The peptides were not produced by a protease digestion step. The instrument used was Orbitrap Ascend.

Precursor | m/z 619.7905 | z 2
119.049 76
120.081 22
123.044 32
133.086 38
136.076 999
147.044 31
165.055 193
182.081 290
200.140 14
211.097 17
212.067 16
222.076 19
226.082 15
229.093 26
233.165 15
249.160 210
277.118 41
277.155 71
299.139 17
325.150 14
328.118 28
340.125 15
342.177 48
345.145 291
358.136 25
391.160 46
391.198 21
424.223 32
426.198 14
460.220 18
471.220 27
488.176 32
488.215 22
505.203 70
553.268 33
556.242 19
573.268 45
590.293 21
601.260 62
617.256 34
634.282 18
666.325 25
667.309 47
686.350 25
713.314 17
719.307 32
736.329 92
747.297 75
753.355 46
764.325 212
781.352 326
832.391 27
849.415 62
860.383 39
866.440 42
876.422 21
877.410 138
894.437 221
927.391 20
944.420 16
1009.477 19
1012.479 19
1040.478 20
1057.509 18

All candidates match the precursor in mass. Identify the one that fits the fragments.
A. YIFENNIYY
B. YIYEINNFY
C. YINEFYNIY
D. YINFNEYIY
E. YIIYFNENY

A
Count the b and y ions that match: 9 for A, 3 for B, 6 for C, 6 for D and 3 for E.

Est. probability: 0.99
Explained peaks: immonium F = 120.081, immonium Y = 136.076, y1 = 182.081, internal-NN = 229.093, a2 = 249.160, internal-FE = 277.118, b2 = 277.155, internal-ENN-H2O = 340.125, internal-NNI = 342.177, y2 = 345.145, internal-ENN = 358.136, internal-FEN = 391.160, internal-NIY = 391.198, b3 = 424.223, internal-ENNI = 471.220, internal-FENN = 505.203, b4 = 553.268, b5 = 667.309, a6 = 753.355, b6-NH3 = 764.325, b6 = 781.352, a7 = 866.440, b7-H2O = 876.422, b7-NH3 = 877.410, b7 = 894.437, y7-H2O = 944.420, b8-NH3 = 1040.478, b8 = 1057.509